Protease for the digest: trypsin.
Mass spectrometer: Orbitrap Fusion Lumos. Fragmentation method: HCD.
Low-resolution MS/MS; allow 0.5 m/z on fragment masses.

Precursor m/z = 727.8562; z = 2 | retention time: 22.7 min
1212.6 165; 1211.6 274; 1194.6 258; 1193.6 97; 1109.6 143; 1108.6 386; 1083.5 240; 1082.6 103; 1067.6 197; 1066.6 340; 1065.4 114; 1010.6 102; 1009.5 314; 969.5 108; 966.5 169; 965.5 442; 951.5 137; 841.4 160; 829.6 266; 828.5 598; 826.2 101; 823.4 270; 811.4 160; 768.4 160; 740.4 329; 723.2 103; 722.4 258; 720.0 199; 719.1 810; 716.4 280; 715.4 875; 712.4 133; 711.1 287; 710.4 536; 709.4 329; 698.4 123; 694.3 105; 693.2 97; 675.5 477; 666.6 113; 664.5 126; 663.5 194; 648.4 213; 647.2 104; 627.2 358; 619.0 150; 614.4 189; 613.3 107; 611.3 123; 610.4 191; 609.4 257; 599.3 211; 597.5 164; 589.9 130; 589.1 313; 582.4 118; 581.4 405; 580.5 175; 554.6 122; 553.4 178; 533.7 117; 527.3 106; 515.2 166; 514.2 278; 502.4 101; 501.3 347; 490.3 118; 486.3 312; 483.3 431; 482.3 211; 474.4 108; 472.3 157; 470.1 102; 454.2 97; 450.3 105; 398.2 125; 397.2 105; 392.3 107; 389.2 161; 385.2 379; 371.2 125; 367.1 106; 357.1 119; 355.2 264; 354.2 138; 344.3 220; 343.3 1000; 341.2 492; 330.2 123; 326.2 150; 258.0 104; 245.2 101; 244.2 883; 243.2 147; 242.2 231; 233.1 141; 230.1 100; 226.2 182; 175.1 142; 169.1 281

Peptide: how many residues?
Residue count: 12.

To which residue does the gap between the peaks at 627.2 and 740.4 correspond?
The gap amounts to 113.2; the matching residue is leucine or isoleucine (L/I) at residue mass 113.1.

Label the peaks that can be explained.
{"226.2": "y2-H2O", "233.1": "a2", "244.2": "y2", "371.2": "b3-H2O", "389.2": "b3", "472.3": "b4-H2O", "483.3": "y8²⁺", "486.3": "y4", "490.3": "b4", "599.3": "a5", "609.4": "b5-H2O", "614.4": "y5", "627.2": "b5", "663.5": "y11²⁺", "698.4": "y6-NH3", "715.4": "y6", "716.4": "y6 isotope", "719.1": "parent-H2O²⁺", "722.4": "b6-H2O", "723.2": "b6-H2O isotope", "740.4": "b6", "811.4": "y7-NH3", "823.4": "b7-H2O", "828.5": "y7", "829.6": "y7 isotope", "841.4": "b7", "951.5": "b8-H2O", "965.5": "y8", "966.5": "y8 isotope", "969.5": "b8", "1066.6": "y9", "1067.6": "y9 isotope", "1083.5": "b9", "1193.6": "b10-H2O", "1194.6": "y10 or b10-NH3", "1211.6": "b10", "1212.6": "b10 isotope"}

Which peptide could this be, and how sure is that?
1) EMQTHITQNQPK	confident